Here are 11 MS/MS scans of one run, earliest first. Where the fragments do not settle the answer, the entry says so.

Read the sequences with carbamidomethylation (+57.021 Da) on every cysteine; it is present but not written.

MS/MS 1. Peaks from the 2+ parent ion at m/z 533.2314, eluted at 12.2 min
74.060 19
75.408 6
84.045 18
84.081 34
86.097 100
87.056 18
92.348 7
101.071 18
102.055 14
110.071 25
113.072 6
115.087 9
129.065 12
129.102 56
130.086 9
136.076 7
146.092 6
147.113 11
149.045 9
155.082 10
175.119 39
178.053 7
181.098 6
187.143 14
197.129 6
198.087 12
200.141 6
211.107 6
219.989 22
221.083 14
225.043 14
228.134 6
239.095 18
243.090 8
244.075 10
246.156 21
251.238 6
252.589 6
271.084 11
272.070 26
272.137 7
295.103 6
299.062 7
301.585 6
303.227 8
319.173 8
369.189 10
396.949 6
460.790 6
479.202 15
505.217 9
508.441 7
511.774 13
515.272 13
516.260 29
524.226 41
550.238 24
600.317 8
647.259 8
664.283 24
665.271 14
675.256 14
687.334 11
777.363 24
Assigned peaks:
m/z 86.097: imm. L/I
m/z 524.226: p-H2O^2+
m/z 175.119: y_1
m/z 272.070: b_2-NH3
m/z 550.238: y_5
m/z 777.363: y_7
m/z 664.283: y_6
m/z 101.071: a_1
m/z 87.056: imm. N
m/z 84.045: imm. Q-NH3
m/z 479.202: y_4
m/z 271.084: b_2-H2O
m/z 647.259: y_6-NH3
m/z 319.173: y_3
First choice: QCLNACSGR (firm, 99%)
Explained intensity: 38%; Bonds covered: 6 of 8

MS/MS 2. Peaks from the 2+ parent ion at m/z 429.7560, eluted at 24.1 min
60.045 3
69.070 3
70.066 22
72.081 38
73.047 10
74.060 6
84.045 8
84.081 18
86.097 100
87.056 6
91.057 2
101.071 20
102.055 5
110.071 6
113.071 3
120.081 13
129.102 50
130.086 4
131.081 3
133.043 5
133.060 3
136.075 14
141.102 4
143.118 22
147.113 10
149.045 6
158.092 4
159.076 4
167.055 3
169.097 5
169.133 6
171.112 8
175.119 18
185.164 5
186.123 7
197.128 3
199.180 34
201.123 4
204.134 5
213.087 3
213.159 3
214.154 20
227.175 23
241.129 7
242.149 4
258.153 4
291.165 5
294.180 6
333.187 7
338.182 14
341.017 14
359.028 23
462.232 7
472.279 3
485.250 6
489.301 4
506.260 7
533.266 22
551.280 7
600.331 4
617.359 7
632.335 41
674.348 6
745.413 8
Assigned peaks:
m/z 86.097: imm. L/I
m/z 632.335: y_6
m/z 72.081: imm. V
m/z 199.180: a_2
m/z 227.175: b_2
m/z 533.266: y_5
m/z 143.118: int VA-CO
m/z 175.119: y_1
m/z 745.413: y_7
m/z 171.112: int VA
m/z 84.045: imm. E-H2O
m/z 462.232: y_4
m/z 333.187: y_3
m/z 74.060: imm. T
m/z 102.055: imm. E
m/z 185.164: int LV-CO
m/z 258.153: y_2-H2O
m/z 158.092: y_1-NH3
m/z 159.076: int GT
m/z 131.081: int GT-CO
m/z 213.159: int LV
First choice: ILVAEGTR (good, 90%)
Explained intensity: 50%; Bonds covered: 6 of 7

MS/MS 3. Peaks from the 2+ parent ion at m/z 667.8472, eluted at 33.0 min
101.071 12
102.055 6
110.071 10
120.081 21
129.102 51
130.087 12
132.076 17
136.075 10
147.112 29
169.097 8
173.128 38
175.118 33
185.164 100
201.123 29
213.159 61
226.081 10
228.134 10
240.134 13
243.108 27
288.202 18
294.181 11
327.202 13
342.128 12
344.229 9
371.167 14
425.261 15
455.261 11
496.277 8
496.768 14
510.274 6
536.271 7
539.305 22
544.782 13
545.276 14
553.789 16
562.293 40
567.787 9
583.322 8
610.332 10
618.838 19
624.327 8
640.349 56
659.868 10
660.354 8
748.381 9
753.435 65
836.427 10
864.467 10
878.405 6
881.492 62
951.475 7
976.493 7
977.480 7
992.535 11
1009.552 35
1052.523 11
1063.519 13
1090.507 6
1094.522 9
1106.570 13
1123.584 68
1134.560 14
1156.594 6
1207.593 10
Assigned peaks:
m/z 129.102: y_1-H2O
m/z 173.128: a_2
m/z 201.123: b_2
m/z 147.112: y_1
m/z 1134.560: y_10
m/z 1063.519: y_9
m/z 101.071: imm. Q
m/z 130.087: y_1-NH3
m/z 748.381: y_6
m/z 567.787: y_10^2+
m/z 624.327: y_11^2+
m/z 976.493: y_8
m/z 102.055: imm. E
First choice: SLASDITDEQKK (good, 90%)
Explained intensity: 19%; Bonds covered: 6 of 11
Likely co-fragmented peptide: VLNQQLTNHIR/2 at m/z 668.38, with y_1 175.118, b_2 213.159, y_2 288.202, b_3 327.202, y_3 425.261, b_4 455.261, y_4 539.305, b_5 583.322, y_5 640.349, y_6 753.435, y_7 881.492, y_8 1009.552

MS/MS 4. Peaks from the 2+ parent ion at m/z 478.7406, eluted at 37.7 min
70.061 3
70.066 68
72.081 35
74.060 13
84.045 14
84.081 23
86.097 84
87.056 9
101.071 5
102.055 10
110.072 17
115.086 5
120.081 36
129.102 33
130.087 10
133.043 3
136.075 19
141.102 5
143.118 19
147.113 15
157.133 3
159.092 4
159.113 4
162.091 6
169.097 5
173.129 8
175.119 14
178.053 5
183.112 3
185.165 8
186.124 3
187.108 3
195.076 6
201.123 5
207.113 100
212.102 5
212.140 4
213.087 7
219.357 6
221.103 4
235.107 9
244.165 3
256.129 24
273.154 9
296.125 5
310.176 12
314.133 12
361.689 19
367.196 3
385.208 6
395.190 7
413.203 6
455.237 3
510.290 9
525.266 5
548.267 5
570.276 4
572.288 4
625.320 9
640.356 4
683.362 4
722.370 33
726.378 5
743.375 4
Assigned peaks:
m/z 207.113: a_2
m/z 70.066: imm. P
m/z 120.081: imm. F
m/z 72.081: imm. V
m/z 129.102: y_1-H2O
m/z 722.370: y_6
m/z 84.081: imm. K-NH3
m/z 136.075: imm. Y
m/z 361.689: y_6^2+
m/z 147.113: y_1
m/z 74.060: imm. T
m/z 314.133: int PDT
m/z 310.176: y_2
m/z 130.087: y_1-NH3
m/z 625.320: y_5
m/z 235.107: b_2
m/z 510.290: y_4
m/z 173.129: int TV-CO
m/z 213.087: int PD
m/z 413.203: int PDTV
m/z 201.123: int TV
m/z 296.125: int PDT-H2O
m/z 183.112: int TV-H2O
First choice: SFPDTVYK (fair, 70%)

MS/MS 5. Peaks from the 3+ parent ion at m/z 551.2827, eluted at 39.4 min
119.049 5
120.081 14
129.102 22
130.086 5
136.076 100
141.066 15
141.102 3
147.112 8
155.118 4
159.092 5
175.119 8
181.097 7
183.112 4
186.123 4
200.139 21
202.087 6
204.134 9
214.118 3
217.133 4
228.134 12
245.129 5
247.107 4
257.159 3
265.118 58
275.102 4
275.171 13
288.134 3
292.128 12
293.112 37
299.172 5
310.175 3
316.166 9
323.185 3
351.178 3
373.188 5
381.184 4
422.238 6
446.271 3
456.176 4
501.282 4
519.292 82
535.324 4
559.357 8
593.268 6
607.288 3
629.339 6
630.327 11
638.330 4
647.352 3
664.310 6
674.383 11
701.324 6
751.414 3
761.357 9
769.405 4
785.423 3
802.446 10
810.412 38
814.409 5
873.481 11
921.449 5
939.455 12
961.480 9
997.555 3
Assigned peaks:
m/z 129.102: y_1-H2O
m/z 630.327: b_5
m/z 761.357: b_6
m/z 147.112: y_1
m/z 130.086: y_1-NH3
m/z 373.188: b_3
m/z 381.184: b_6^2+
m/z 501.282: b_4
First choice: LQMKEMTCRDIVK (speculative, 30%) or ETYEKQKGHYLAGK (speculative, 20%)
Likely co-fragmented peptide: YEYQPFAGK/2 at m/z 551.76, with y_2 204.134, y_3 275.171, b_2 293.112, y_4 422.238, b_3 456.176, y_5 519.292, y_7 810.412, y_8 939.455

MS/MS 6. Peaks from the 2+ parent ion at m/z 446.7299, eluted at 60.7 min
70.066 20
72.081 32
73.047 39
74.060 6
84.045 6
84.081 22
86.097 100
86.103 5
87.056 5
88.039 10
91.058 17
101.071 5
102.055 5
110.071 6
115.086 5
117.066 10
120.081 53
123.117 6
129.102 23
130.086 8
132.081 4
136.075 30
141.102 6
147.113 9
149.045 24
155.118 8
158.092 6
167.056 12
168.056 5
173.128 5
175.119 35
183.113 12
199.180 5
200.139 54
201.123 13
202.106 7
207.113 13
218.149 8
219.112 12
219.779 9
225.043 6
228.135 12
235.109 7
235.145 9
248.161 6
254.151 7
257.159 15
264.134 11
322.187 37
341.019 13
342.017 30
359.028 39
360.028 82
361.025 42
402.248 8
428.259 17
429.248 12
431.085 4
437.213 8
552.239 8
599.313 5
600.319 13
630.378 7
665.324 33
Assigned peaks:
m/z 86.097: imm. L/I
m/z 200.139: a_2
m/z 120.081: imm. F
m/z 322.187: y_2
m/z 175.119: y_1
m/z 665.324: y_5
m/z 228.135: b_2
m/z 88.039: imm. D
m/z 552.239: y_4
m/z 437.213: y_3
m/z 158.092: y_1-NH3
m/z 87.056: a_1
First choice: NILDDFR (fair, 70%)

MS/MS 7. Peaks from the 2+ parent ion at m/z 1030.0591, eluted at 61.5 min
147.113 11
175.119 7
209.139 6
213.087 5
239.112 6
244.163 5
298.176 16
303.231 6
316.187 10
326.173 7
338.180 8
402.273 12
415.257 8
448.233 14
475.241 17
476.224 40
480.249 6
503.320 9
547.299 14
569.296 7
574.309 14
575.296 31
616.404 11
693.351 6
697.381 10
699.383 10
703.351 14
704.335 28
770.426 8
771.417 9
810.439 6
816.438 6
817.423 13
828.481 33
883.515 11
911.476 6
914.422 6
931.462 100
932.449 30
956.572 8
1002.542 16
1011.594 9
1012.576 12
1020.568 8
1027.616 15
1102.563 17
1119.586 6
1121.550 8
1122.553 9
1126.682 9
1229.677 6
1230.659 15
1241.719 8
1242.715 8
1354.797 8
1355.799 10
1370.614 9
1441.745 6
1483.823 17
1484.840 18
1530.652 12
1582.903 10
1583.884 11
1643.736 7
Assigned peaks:
m/z 704.335: b_5
m/z 1483.823: y_13
m/z 883.515: y_7
m/z 1355.799: y_12
m/z 1011.594: y_8
m/z 770.426: y_6
m/z 175.119: y_1
First choice: FWEIQGSSLKIPNVERR (good, 90%)
Explained intensity: 11%; Bonds covered: 6 of 16

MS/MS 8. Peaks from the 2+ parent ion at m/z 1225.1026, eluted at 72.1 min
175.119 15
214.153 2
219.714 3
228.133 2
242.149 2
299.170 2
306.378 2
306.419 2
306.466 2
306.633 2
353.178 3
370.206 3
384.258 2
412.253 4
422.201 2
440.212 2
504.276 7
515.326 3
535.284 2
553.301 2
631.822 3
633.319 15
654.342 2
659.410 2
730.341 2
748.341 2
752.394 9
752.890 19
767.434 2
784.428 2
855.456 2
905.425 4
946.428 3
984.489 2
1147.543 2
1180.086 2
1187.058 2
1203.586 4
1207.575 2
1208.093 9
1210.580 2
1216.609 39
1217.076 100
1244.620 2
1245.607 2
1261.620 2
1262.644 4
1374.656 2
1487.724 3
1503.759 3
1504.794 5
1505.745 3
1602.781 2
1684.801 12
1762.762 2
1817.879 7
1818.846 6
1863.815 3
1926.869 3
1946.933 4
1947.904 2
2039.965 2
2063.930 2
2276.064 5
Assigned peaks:
m/z 1216.609: p-NH3^2+
m/z 175.119: y_1
m/z 633.319: y_5
m/z 1684.801: b_15-H2O
m/z 752.394: y_13^2+
m/z 504.276: y_4
m/z 905.425: y_8
m/z 946.428: b_8
m/z 1503.759: y_13
m/z 370.206: b_3
m/z 353.178: b_3-NH3
m/z 214.153: a_2
m/z 654.342: b_6-NH3
m/z 1244.620: y_11-NH3
m/z 553.301: b_5-NH3
m/z 242.149: b_2
m/z 730.341: y_6-NH3
m/z 440.212: b_4-NH3
First choice: QLQSLTCDLESLRGTNESLER (good, 90%)
Explained intensity: 34%; Bonds covered: 7 of 20

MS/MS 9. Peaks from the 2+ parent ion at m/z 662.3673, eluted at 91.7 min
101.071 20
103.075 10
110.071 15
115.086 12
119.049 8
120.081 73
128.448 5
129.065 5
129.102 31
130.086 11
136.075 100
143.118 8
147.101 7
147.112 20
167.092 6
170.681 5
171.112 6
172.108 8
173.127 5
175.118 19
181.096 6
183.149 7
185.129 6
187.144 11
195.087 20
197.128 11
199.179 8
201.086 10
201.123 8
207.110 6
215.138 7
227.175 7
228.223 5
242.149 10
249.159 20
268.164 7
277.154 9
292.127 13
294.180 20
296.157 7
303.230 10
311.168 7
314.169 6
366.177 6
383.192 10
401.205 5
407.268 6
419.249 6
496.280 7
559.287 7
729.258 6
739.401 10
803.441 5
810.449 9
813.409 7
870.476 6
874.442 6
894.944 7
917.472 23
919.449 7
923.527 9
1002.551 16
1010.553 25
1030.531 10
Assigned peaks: no assignments
First choice: no confident match

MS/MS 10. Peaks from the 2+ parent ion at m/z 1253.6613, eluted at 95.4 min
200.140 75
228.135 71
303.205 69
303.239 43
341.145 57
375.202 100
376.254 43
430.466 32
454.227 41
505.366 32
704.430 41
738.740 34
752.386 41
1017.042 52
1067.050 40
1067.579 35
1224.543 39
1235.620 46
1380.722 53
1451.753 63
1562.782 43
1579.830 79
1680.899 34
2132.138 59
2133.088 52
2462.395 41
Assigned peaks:
m/z 375.202: b_3
m/z 1579.830: y_13
m/z 200.140: a_2
m/z 228.135: b_2
m/z 1451.753: y_12
m/z 2132.138: y_18
m/z 341.145: int PEN
m/z 1380.722: y_11
m/z 1562.782: y_13-NH3
m/z 376.254: y_3
m/z 704.430: y_6
m/z 454.227: int PENL
First choice: NLFPENLVQACFQQIQTVTKK (good, 90%)
Explained intensity: 55%; Bonds covered: 7 of 20

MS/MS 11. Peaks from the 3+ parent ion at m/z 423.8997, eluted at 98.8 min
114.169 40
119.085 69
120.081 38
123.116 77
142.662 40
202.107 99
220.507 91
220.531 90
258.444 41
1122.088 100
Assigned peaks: no assignments
First choice: not identified

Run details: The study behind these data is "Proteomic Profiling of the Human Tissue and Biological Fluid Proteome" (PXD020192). Source species: Homo sapiens. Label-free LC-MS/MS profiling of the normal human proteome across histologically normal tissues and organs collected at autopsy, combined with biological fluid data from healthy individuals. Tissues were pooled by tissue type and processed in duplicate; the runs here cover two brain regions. Recorded for this sample: material: medulla oblongata; clinical group: normal. Protein digestion was performed with trypsin. For these measurements the instrument was Q Exactive HF and fragmentation was done by HCD.